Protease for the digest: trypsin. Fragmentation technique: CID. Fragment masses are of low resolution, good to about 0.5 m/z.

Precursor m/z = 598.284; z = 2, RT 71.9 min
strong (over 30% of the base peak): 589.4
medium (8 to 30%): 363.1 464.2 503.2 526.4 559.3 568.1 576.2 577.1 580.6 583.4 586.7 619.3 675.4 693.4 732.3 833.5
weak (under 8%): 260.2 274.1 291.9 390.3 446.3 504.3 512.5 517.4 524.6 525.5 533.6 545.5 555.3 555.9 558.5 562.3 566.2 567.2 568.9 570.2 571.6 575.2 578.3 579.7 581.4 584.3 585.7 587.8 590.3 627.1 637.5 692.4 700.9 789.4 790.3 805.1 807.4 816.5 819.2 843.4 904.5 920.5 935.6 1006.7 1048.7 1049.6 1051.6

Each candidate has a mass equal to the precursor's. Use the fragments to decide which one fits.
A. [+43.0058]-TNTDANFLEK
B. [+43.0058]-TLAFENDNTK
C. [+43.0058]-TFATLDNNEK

Option: C; peptide: [+43.0058]-TFATLDNNEK. A count of matched b and y ions gives 5 for A, 3 for B and 15 for C.

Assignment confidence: 90%
Fragment matches: 589.4 is precursor-H2O^2 | 577.1 is b5 | 619.3 is y5 | 833.5 is y7 | 732.3 is y6 | 559.3 is b5-H2O | 363.1 is b3 | 526.4 is y9^2 | 464.2 is b4 | 1049.6 is b9 | 904.5 is y8 | 274.1 is b2-H2O | 578.3 is b5+i | 446.3 is b4-H2O | 692.4 is b6 | 1051.6 is y9 | 920.5 is b8 | 390.3 is y3 | 789.4 is b7-NH3